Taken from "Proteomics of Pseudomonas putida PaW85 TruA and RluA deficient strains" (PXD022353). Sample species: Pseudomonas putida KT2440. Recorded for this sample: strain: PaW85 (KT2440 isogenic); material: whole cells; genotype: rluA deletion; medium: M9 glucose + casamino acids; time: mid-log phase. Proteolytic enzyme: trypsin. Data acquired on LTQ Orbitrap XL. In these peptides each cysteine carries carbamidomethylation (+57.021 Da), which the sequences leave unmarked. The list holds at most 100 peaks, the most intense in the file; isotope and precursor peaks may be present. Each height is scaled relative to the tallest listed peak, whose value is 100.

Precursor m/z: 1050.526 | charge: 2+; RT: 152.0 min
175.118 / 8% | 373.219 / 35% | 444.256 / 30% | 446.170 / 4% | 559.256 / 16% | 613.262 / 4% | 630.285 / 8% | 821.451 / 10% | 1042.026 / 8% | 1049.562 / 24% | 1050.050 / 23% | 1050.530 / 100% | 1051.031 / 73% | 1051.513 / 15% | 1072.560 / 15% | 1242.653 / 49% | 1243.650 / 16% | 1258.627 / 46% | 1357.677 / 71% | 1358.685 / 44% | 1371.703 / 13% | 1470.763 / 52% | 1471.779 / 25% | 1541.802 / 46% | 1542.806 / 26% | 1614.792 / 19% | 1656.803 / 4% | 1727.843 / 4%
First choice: AMENLAIDGGGHLTYLAPTR (strong)
Elemental formula: C91H146N26O29S; Calculated mass: 2099.0470 Da; Explained intensity: 80%; Bonds covered: 9 of 19; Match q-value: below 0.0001; Organism: Pseudomonas putida; Measured neutral mass: 2099.037 Da
Peaks accounted for:
- 1050.530: parent^2
- 1051.031: parent^2 M+1
- 1357.677: y13
- 1470.763: y14
- 1242.653: y12
- 1541.802: y15
- 1358.685: y13 M+1
- 373.219: y3
- 444.256: y4
- 1542.806: y15 M+1
- 1471.779: y14 M+1
- 1243.650: y12 M+1
- 559.256: b5
- 821.451: y7
- 630.285: b6
- 175.118: y1
- 1042.026: parent-17^2
- 613.262: b6-17
- 446.170: b4
- 1656.803: b16
- 1727.843: b17
Likely co-fragmented peptide: DGQSVDQLGEGEEGVVVLDR, 2+, precursor 1051.00. Ions: y10 1072.560, y12 1258.627, y13 1371.703, y15 1614.792